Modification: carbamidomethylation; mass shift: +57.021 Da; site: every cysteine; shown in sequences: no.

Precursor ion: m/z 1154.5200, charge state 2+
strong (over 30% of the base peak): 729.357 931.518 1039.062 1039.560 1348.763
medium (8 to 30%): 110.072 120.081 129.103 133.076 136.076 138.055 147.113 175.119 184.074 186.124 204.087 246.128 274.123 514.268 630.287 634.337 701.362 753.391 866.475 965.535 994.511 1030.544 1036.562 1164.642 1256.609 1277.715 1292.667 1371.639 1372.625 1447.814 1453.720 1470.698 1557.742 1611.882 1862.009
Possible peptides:
1) YTEEDLSVDFDNFVSCLVR 90%
Chemical formula: C101H150N24O36S; Mass error: -4.8 ppm; Explained intensity: 17%; Backbone bonds with an ion: 7 of 18; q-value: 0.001; Protein: Calpain-1 catalytic subunit (capn1, Q7ZUR1); Species: Danio rerio; Neutral mass: 2307.025 Da; Residues the ladder does not order: Y1-L6, F10-D11, N12-V14, S15-V18
Marked peaks: Imm-F 120.08; Imm-Y 136.08; y1 175.12; y5 634.34; y8 994.51; y10 1256.61; y11 1371.64; y12 1470.70; y13 1557.74

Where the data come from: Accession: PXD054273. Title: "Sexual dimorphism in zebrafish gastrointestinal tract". The sample under study is from Danio rerio. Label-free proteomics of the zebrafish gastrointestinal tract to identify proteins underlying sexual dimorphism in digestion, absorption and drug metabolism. Conditions of this sample: material: gastrointestinal tract. Cleavage enzyme: trypsin. Instrument: Q Exactive HF; fragmentation: HCD.